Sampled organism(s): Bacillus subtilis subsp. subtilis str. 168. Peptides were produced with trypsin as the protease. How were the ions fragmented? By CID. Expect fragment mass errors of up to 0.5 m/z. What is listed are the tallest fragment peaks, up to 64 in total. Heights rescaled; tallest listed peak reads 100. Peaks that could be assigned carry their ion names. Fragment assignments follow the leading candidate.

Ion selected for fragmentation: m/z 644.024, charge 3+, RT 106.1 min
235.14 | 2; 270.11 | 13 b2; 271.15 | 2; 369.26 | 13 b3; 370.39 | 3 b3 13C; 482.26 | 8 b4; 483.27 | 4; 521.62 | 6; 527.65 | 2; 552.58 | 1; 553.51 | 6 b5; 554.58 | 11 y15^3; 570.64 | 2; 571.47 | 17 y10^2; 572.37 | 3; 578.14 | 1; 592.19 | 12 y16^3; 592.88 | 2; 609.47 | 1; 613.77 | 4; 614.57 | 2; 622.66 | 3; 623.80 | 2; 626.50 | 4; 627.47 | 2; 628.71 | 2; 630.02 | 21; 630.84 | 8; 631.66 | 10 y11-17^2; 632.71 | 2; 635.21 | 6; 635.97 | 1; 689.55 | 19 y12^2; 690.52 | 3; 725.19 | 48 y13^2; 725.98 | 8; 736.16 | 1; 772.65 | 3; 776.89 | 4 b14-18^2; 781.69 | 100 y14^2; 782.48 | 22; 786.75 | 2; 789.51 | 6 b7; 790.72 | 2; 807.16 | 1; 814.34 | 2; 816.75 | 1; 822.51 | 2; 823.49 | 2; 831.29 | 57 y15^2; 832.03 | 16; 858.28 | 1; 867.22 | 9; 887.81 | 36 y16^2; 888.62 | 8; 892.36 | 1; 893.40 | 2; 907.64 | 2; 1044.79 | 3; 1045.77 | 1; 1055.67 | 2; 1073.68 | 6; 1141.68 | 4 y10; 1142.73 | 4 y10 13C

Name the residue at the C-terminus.
Lysine (K).

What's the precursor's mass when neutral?
The calculation (m/z − 1.00728) × 3 returns 1929.050 Da.

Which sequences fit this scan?
(carb)-ILVLAVHPHMETSVVNK [85%]

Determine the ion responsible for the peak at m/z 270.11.
It is b2 at m/z 270.11: the first 2 residues (IL), charge 1+.

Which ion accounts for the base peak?
m/z 781.69 is assigned as y14^2, that is, the last 14 residues (LAVHPHMETSVVNK), charge 2+.

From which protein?
General stress protein 14 (ywrO, P80871), residues 3 to 19.

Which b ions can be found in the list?
b2, b3, b4, b5 and b7.